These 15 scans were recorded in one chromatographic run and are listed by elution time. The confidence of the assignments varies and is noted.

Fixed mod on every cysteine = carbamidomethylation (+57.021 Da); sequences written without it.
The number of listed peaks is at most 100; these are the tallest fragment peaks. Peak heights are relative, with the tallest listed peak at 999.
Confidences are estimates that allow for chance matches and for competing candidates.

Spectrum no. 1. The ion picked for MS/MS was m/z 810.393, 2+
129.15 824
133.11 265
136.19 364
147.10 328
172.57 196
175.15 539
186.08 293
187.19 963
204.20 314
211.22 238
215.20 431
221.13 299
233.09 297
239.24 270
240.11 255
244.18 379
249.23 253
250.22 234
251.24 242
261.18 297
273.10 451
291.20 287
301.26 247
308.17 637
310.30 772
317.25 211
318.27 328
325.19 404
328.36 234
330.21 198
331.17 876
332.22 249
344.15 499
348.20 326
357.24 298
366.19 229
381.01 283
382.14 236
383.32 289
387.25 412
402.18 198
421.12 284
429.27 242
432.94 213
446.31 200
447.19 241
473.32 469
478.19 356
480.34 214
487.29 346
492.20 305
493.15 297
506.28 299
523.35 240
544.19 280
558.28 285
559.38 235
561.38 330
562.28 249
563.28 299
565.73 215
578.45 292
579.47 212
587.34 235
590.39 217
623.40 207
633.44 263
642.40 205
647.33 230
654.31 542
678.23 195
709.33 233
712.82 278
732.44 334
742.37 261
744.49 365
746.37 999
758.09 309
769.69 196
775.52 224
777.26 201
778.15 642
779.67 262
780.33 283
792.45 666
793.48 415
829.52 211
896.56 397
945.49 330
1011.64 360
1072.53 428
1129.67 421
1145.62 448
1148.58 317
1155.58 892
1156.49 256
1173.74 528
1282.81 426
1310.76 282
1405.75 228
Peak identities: 147.10 y1; 310.30 y2; 447.19 y3; 647.33 y5; 381.01 y6²⁺; 1011.64 y8; 506.28 y8²⁺; 1148.58 y9; 1405.75 y11; 215.20 b2; 344.15 b3; 746.37 b6; 487.29 b8²⁺; 1072.53 b9; 1173.74 b10; 587.34 b10²⁺; 1310.76 b11; 129.15 y1-H2O; 429.27 y3-H2O; 1155.58 b10-H2O; 187.19 a2; 136.19 Imm-Y; 1156.49 b10-H2O 13C
Likeliest peptide: TLEQHDNIVTHYK and a sodium ion in place of a proton (+21.982 Da), position not fixed by the fragments - 90%
From protein: General vesicular transport factor p115 (USO1, O60763)

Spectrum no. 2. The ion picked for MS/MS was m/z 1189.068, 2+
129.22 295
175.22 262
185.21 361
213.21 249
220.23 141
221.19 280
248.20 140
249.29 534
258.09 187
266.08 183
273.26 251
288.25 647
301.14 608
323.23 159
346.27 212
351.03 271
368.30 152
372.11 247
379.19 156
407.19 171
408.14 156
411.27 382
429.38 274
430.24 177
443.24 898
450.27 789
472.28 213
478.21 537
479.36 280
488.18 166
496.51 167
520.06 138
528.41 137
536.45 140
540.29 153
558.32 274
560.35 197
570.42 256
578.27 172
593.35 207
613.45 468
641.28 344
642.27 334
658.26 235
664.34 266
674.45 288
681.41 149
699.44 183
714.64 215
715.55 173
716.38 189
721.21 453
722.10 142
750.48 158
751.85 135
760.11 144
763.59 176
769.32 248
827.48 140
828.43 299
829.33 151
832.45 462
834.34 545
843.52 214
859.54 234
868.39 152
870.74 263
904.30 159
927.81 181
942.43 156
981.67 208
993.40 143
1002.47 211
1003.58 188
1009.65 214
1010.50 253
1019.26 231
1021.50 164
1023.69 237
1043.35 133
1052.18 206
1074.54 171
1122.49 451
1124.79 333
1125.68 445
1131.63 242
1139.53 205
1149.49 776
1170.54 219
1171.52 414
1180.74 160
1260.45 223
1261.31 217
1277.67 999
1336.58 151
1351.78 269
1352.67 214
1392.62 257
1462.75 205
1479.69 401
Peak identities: none
Likeliest peptide: no confident match

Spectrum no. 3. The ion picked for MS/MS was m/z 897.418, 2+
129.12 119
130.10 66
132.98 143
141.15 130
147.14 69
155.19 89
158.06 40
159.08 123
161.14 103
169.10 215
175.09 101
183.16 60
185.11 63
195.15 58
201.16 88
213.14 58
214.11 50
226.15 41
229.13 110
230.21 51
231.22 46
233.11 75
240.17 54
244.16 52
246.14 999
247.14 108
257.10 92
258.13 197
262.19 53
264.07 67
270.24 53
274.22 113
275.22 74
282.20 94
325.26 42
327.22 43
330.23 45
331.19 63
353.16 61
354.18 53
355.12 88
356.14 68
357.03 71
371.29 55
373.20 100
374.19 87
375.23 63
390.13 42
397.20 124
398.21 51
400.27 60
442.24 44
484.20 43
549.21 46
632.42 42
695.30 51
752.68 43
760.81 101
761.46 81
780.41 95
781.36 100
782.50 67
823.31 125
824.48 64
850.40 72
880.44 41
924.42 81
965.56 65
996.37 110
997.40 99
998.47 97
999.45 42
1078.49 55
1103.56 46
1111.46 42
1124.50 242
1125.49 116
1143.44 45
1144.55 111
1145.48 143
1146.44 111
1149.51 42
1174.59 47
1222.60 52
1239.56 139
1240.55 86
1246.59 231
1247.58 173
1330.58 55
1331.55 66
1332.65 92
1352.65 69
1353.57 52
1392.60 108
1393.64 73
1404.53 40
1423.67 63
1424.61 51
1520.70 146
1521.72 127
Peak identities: none
Likeliest peptide: no confident match

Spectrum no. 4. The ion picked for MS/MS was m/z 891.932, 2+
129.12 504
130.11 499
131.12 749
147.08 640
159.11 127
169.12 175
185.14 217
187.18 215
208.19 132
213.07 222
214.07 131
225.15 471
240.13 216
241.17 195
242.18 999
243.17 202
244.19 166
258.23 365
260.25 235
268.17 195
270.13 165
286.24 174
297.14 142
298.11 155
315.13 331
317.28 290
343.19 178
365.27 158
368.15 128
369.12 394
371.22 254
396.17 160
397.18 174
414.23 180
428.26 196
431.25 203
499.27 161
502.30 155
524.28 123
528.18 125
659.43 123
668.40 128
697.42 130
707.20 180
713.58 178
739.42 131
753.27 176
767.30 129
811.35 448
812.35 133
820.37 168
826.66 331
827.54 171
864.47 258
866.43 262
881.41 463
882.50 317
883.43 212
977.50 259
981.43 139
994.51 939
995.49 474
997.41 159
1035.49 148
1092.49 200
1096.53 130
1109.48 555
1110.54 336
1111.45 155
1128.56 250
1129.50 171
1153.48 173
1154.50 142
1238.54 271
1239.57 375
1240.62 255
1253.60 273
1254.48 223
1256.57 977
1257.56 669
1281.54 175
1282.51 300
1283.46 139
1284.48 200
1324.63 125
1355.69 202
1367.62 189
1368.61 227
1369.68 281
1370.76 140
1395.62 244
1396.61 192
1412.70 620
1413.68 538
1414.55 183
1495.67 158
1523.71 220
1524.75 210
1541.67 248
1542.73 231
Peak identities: 147.08 y1; 260.25 y2; 317.28 y3; 431.25 y4; 502.30 y5; 767.30 y7; 881.41 y8; 994.51 y9; 1109.48 y10; 1256.57 y11; 1355.69 y12; 1412.70 y13; 1541.67 y14; 242.18 b2; 371.22 b3; 428.26 b4; 1281.54 b11; 1523.71 b14; 129.12 y1-H2O; 414.23 y4-NH3; 977.50 y9-NH3; 1092.49 y10-NH3; 1238.54 y11-H2O; 1239.57 y11-NH3; 1395.62 y13-NH3; 225.15 b2-NH3; 343.19 a3; 499.27 a5; 1253.60 a11; 1324.63 a12; 1495.67 a14; 882.50 y8 13C; 995.49 y9 13C; 1110.54 y10 13C; 1240.62 y11-NH3 13C; 1257.56 y11 13C; 1396.61 y13-NH3 13C; 1413.68 y13 13C; 1542.73 y14 13C
Likeliest peptide: IQEGVFDINNEANGIK + a sodium ion in place of a proton (+21.982 Da) (site open) - 90%
From protein: Ras-related protein Rab-2A (RAB2A, P61019)

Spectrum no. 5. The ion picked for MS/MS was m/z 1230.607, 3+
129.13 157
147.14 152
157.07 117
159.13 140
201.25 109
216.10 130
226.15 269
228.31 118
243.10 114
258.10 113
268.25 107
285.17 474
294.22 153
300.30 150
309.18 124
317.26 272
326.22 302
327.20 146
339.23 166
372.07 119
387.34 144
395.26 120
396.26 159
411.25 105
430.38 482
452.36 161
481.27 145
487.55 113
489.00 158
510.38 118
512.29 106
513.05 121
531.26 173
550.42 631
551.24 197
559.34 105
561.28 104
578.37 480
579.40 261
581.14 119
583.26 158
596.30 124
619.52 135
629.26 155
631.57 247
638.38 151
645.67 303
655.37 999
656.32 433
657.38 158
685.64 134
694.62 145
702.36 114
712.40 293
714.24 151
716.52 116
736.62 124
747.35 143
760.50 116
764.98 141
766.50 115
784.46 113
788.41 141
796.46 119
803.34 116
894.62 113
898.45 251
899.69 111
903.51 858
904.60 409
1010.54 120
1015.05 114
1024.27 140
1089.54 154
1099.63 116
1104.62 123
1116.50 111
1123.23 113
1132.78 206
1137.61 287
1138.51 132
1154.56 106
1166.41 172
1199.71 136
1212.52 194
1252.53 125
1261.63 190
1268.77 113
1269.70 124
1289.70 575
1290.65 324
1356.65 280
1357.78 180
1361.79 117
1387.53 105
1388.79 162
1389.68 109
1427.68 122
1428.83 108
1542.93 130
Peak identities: 147.14 y1; 317.26 y3; 430.38 y4; 655.37 y6; 784.46 y7; 898.45 y8; 1154.56 y10; 1269.70 y11; 1356.65 y12; 1427.68 y13; 285.17 b2; 578.37 b5; 788.41 b7; 903.51 b8; 452.36 b8²⁺; 1089.54 b9; 1289.70 b11; 645.67 b11²⁺; 1388.79 b12; 1024.27 b18²⁺; 638.38 y6-NH3; 1137.61 y10-NH3; 561.28 b5-NH3; 129.13 a1; 760.50 a7; 1261.63 a11; 656.32 y6 13C; 904.60 b8 13C; 1138.51 y10-NH3 13C; 1290.65 b11 13C; 1357.78 y12 13C; 1389.68 b12 13C; 1428.83 y13 13C
Likeliest peptide: RKPPVPLDWAEVQSQGEETNASDQQNEPQLGLK via the M+1 peak - 45%; else RKPPVPLDWAEVQSQGEETN[+0.9840]ASDQQNEPQLGLK - 40%
From protein: SUMO-activating enzyme subunit 2 (UBA2, Q9UBT2)

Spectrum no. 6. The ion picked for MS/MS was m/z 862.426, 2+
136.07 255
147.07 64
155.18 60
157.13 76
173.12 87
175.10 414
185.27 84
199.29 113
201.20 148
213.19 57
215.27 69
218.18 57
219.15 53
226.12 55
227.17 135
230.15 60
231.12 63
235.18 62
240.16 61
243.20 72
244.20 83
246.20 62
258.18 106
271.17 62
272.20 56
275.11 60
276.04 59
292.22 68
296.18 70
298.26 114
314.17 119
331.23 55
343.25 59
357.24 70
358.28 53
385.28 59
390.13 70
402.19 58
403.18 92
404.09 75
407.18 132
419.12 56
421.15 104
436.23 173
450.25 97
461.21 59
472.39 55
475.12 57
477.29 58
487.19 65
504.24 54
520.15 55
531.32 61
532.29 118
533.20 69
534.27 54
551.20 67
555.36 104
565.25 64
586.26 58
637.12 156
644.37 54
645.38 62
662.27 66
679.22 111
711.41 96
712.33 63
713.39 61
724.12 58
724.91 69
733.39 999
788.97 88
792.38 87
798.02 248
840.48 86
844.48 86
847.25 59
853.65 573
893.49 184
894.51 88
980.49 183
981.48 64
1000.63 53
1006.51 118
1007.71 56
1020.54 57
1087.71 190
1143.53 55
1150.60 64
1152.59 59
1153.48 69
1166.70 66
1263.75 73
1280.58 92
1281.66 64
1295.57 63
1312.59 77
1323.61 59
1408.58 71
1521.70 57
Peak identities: 175.10 y1; 1000.63 y10; 1087.71 y11; 733.39 y15²⁺; 798.02 y16²⁺; 637.12 b6; 724.12 b7; 1153.48 b12; 1323.61 b14; 157.13 y1-H2O; 271.17 y2-NH3; 788.97 y16-H2O²⁺; 231.12 a2; 385.28 a4; 1295.57 a14; 1521.70 a16; 853.65 parent-H2O²⁺
Likeliest peptide: EEPGSDSGTTAVVALIR plus a sodium ion in place of a proton (+21.982 Da), site not determined - 90%
From protein: Protein phosphatase 1G (PPM1G, O15355)

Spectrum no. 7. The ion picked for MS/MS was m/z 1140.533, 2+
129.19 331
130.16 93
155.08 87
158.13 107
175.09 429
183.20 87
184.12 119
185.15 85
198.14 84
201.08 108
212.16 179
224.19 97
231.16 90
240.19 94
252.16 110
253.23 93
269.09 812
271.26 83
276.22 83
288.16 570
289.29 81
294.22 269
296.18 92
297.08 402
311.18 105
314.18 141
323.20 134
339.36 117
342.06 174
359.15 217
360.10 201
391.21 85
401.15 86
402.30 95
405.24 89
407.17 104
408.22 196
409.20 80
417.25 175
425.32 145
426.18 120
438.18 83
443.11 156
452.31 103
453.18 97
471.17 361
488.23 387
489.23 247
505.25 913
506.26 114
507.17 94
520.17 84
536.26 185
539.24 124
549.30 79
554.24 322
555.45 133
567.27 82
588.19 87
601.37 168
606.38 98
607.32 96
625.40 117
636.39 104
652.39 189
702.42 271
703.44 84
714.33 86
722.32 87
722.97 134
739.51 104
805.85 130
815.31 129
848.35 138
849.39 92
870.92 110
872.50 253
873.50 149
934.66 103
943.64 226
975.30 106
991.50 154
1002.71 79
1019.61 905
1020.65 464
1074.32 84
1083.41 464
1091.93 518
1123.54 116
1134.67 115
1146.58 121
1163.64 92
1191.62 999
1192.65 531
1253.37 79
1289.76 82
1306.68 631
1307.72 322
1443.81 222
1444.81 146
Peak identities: 175.09 y1; 288.16 y2; 417.25 y3; 488.23 y4; 601.37 y5; 702.42 y6; 872.50 y8; 1019.61 y9; 1134.67 y10; 1191.62 y11; 1306.68 y12; 1443.81 y13; 722.32 y13²⁺; 943.64 y17²⁺; 1083.41 y19²⁺; 652.39 b5; 1146.58 b10; 1002.71 y9-NH3; 184.12 b2-H3PO4; 297.08 b3-H3PO4; 425.32 b4-H3PO4; 505.25 b4-H2O; 554.24 b5-H3PO4; 625.40 b6-H3PO4; 991.50 b9-H3PO4; 1091.93 parent-H3PO4²⁺; 703.44 y6 13C; 873.50 y8 13C; 1020.65 y9 13C; 1192.65 y11 13C; 1307.72 y12 13C; 1444.81 y13 13C
Likeliest peptide: NS[+79.9663]LKEANHDGDFGITLAELR - 80%

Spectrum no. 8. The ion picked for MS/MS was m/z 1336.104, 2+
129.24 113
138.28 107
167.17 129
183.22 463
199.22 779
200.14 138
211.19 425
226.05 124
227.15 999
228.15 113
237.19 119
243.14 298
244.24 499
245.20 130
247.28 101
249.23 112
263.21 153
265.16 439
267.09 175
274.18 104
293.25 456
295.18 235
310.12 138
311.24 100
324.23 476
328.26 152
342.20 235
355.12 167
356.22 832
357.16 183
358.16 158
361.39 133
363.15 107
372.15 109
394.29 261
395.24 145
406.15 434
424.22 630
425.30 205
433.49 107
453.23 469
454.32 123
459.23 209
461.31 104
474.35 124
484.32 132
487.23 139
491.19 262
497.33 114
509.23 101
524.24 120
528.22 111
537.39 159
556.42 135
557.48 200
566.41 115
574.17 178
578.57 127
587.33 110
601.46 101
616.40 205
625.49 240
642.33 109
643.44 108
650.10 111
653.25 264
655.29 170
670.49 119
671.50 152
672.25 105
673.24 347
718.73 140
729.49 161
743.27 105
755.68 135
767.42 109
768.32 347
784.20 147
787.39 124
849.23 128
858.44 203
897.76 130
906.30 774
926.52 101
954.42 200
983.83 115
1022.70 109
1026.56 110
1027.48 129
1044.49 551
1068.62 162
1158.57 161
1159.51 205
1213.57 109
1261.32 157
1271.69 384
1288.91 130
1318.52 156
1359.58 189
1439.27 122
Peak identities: 244.24 y2; 616.40 y5; 673.24 y6; 858.44 y8; 1044.49 y10; 1159.51 y11; 1359.58 y13; 906.30 y17²⁺; 1158.57 y21²⁺; 227.15 b2; 356.22 b3; 655.29 y6-H2O; 1027.48 y10-NH3; 199.22 a2; 328.26 a3; 491.19 a4; 1026.56 a9; 357.16 b3 13C
Likeliest peptide: LLEYMPLPPEEAEN[+0.9840]GENAGNEEPK - 95%
Calculated mass: 2670.2007 Da | From protein: Apoptosis inhibitor 5 (API5, Q9BZZ5)

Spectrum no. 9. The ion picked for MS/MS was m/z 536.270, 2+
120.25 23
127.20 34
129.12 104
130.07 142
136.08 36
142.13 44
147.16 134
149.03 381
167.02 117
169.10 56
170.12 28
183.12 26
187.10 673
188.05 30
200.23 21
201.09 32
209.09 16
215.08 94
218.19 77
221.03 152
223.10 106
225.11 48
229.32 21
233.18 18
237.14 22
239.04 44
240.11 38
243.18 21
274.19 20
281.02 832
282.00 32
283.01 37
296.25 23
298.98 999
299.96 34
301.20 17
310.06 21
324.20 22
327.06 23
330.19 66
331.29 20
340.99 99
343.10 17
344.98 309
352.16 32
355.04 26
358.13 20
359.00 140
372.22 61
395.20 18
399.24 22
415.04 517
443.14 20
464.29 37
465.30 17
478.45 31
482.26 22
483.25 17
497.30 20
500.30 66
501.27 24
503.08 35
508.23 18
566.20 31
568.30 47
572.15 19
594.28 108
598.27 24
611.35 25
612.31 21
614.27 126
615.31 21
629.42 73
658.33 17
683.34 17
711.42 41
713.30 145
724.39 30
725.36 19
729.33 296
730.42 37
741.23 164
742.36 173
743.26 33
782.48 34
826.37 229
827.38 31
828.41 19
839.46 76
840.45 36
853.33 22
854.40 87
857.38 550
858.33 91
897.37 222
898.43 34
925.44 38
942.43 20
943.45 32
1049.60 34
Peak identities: 147.16 y1; 218.19 y2; 742.36 y6; 857.38 y7; 215.08 b2; 330.19 b3; 443.14 b4; 594.28 b5; 741.23 b6; 854.40 b7; 925.44 b8; 129.12 y1-H2O; 130.07 y1-NH3; 201.09 y2-NH3; 611.35 y5-H2O; 724.39 y6-H2O; 839.46 y7-H2O; 187.10 a2; 566.20 a5; 713.30 a6; 826.37 a7; 897.37 a8; 743.26 y6 13C; 858.33 y7 13C
Likeliest peptide: DVDLEFLAK and a sodium ion in place of a proton (+21.982 Da), position not fixed by the fragments - 90%
From protein: Transitional endoplasmic reticulum ATPase (VCP, P55072)

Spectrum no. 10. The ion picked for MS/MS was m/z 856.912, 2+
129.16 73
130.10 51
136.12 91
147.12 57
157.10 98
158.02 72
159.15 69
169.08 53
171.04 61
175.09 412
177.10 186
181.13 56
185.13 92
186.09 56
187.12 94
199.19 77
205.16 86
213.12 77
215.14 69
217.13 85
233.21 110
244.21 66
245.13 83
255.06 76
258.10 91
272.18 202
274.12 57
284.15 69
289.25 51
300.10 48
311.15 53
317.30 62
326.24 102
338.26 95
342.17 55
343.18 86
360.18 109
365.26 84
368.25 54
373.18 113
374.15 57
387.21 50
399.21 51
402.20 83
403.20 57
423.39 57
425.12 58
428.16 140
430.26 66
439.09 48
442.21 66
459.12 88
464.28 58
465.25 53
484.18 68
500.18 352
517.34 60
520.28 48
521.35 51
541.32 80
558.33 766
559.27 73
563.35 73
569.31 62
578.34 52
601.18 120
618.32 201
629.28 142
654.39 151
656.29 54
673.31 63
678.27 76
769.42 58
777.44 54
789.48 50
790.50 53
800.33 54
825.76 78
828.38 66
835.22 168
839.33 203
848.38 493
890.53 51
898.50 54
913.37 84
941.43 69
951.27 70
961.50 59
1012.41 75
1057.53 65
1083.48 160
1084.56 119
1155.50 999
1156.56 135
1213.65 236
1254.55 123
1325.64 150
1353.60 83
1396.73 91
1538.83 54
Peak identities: 175.09 y1; 289.25 y2; 360.18 y3; 459.12 y4; 558.33 y5; 673.31 y6; 1084.56 y10; 1213.65 y11; 205.16 b2; 500.18 b5; 629.28 b6; 941.43 b9; 1155.50 b11; 1254.55 b12; 1353.60 b13; 1538.83 b15; 157.10 y1-H2O; 272.18 y2-NH3; 342.17 y3-H2O; 343.18 y3-NH3; 442.21 y4-NH3; 541.32 y5-NH3; 656.29 y6-NH3; 187.12 b2-H2O; 244.21 b3-H2O; 245.13 b3-NH3; 177.10 a2; 601.18 a6; 800.33 a8; 913.37 a9; 1325.64 a13; 848.38 parent-H2O²⁺; 559.27 y5 13C; 1156.56 b11 13C
Likeliest peptide: GFGTDEQAIVDVVANR with a sodium ion in place of a proton (+21.982 Da) (unlocalised) - 90%
From protein: Annexin A7 (ANXA7, P20073)

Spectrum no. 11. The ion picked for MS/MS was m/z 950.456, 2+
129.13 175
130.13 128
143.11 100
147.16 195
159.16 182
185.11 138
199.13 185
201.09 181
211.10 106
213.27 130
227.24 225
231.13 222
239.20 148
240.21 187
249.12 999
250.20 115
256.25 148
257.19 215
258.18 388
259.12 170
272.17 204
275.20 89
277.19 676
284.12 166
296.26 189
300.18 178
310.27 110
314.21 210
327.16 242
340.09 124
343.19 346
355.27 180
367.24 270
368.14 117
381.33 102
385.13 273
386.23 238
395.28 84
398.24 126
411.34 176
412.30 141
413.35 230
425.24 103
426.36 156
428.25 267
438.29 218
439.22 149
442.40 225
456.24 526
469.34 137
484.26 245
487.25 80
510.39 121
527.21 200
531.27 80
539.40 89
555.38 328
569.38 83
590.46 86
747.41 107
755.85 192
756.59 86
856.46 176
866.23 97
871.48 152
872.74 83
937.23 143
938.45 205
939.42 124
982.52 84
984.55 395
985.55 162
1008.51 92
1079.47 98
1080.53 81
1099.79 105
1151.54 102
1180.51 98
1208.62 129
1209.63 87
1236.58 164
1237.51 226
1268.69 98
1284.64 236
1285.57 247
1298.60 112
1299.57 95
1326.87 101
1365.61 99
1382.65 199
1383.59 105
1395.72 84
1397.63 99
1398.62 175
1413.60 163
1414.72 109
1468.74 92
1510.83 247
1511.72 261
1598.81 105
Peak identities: 147.16 y1; 275.20 y2; 426.36 y3; 871.48 y8; 984.55 y9; 1284.64 y12; 1413.60 y13; 1510.83 y14; 277.19 b2; 487.25 b4; 129.13 y1-H2O; 257.19 y2-H2O; 258.18 y2-NH3; 1395.72 y13-H2O; 469.34 b4-H2O; 249.12 a2; 985.55 y9 13C; 1414.72 y13 13C; 1511.72 y14 13C
Likeliest peptide: EFLPEGQDIGAFVAEQK with a sodium ion in place of a proton (+21.982 Da) (unlocalised) - 90%
From protein: Eukaryotic translation initiation factor 4 gamma 1 (EIF4G1, Q04637)

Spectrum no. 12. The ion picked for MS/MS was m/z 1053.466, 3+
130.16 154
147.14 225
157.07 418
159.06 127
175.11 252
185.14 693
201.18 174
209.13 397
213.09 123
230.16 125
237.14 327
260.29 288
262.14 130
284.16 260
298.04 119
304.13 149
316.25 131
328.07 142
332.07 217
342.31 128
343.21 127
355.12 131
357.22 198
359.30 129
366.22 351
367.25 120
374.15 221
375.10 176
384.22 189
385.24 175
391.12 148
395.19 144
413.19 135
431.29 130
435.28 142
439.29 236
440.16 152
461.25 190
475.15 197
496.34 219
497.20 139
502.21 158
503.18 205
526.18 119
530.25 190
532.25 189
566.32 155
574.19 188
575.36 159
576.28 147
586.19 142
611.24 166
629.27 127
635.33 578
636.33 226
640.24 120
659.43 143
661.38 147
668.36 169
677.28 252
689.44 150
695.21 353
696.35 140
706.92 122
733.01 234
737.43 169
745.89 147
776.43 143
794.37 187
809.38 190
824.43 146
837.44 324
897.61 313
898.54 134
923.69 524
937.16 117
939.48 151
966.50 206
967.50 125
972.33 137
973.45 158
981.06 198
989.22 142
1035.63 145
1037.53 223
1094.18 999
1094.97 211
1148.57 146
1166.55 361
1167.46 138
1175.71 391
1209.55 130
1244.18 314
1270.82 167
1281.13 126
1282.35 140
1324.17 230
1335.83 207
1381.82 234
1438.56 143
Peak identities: 175.11 y1; 635.33 y5; 837.44 y7; 966.50 y8; 1037.53 y9; 1166.55 y10; 923.69 y16²⁺; 981.06 y17²⁺; 1094.18 y19²⁺; 1175.71 y20²⁺; 1244.18 y21²⁺; 1324.17 y22²⁺; 1381.82 y23²⁺; 1438.56 y24²⁺; 185.14 b2; 284.16 b3; 939.48 b16²⁺; 357.22 y3-H2O; 1148.57 y10-H2O; 157.07 y1-H2O or a2; 809.38 b7 or y14²⁺; 636.33 y5 13C; 967.50 y8 13C; 1167.46 y10 13C
Likeliest peptide: ALVLDCHYPEDEVGQEDEAESDIFSIR and a sodium ion in place of a proton (+21.982 Da), position not fixed by the fragments - 90%
From protein: Complement component 1 Q subcomponent-binding protein, mitochondrial (C1QBP, Q07021)

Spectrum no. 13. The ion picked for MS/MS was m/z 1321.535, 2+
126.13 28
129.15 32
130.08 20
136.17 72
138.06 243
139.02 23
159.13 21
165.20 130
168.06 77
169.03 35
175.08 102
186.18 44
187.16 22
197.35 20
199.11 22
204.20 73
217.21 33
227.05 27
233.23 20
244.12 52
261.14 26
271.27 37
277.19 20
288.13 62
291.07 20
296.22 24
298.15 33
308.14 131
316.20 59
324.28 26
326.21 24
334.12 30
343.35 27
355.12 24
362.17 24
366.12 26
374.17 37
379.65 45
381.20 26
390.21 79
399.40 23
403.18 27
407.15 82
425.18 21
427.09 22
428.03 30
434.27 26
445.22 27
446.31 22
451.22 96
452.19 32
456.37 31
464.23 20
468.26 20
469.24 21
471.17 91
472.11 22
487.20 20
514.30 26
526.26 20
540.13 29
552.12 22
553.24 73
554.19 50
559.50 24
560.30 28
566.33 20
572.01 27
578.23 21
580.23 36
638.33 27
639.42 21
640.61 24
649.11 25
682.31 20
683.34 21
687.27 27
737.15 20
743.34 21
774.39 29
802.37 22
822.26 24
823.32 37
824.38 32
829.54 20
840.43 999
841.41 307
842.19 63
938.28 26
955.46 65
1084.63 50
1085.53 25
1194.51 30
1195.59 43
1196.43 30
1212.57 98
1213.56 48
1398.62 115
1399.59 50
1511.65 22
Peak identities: 175.08 y1; 288.13 y2; 451.22 y3; 580.23 y4; 743.34 y5; 840.43 y6; 955.46 y7; 1084.63 y8; 1212.57 y9; 1398.62 y10; 1511.65 y11; 308.14 b2; 471.17 b3; 687.27 b5; 271.27 y2-NH3; 434.27 y3-NH3; 1194.51 y9-H2O; 1195.59 y9-NH3; 136.17 Imm-Y; 159.13 Imm-W; 452.19 y3 13C; 472.11 b3 13C; 841.41 y6 13C; 1085.53 y8 13C; 1196.43 y9-NH3 13C; 1213.56 y9 13C; 1399.59 y10 13C
Likeliest peptide: M[+15.9949]CYTDADEELWQEDPYEYIR - 99%
Calculated mass: 2641.0625 Da | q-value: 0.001 | From protein: Importin-7 (IPO7, O95373) | Specificity: one end was not made by the enzyme

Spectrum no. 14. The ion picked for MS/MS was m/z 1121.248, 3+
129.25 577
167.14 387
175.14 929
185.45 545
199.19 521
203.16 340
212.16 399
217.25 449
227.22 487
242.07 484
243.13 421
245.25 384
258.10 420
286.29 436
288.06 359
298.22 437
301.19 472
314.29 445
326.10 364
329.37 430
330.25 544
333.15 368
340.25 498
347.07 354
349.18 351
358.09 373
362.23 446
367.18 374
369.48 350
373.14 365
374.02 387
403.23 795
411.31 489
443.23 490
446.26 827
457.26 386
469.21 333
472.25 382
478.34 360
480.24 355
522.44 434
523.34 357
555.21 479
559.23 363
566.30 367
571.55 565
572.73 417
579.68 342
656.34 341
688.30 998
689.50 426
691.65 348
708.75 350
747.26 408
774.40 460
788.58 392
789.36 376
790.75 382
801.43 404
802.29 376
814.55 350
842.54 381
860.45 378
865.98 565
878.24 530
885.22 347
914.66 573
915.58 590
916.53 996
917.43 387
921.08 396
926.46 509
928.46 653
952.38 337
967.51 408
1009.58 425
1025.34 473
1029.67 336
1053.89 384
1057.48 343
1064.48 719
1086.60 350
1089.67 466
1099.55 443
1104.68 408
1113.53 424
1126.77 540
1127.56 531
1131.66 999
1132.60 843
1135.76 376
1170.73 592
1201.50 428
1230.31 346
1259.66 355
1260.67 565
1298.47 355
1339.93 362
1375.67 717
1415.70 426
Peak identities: none
Likeliest peptide: no peptide assigned

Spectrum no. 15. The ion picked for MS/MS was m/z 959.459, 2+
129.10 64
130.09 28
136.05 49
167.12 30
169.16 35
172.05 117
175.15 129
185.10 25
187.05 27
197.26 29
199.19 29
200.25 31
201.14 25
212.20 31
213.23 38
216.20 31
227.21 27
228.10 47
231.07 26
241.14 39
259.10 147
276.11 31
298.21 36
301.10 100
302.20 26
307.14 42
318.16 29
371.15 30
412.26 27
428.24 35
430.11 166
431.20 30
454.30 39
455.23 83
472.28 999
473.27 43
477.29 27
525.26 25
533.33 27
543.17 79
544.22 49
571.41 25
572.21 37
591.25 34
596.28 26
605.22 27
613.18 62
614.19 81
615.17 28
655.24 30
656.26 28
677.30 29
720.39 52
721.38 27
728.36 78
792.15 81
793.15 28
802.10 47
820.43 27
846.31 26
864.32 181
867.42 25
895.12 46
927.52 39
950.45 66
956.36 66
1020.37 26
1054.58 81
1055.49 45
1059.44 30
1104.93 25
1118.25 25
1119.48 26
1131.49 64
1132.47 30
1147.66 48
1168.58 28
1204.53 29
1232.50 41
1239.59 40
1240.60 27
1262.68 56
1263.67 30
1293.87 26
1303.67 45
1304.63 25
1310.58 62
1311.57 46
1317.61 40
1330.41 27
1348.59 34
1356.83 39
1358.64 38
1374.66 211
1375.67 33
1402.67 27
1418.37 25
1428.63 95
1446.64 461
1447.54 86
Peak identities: 175.15 y1; 276.11 y2; 472.28 y4; 1054.58 y10; 187.05 b2; 864.32 b7; 1232.50 b11; 1446.64 b13; 259.10 y2-NH3; 454.30 y4-H2O; 455.23 y4-NH3; 846.31 b7-H2O; 1428.63 b13-H2O; 1204.53 a11; 136.05 Imm-Y; 473.27 y4 13C; 1055.49 y10 13C; 1447.54 b13 13C
Likeliest peptide: EGETYFDVVAVVDPVTR, carrying a sodium ion in place of a proton (+21.982 Da) at an undetermined site - 90%
From protein: UDP-glucose:glycoprotein glucosyltransferase 1 (UGGT1, Q9NYU2)

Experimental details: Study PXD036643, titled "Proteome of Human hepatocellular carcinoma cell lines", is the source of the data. The sample was taken from Homo sapiens. The peptides come from proteins digested with trypsin. Measured on Q Exactive HF (HCD). The fragment scans are low resolution (about ±0.5 m/z).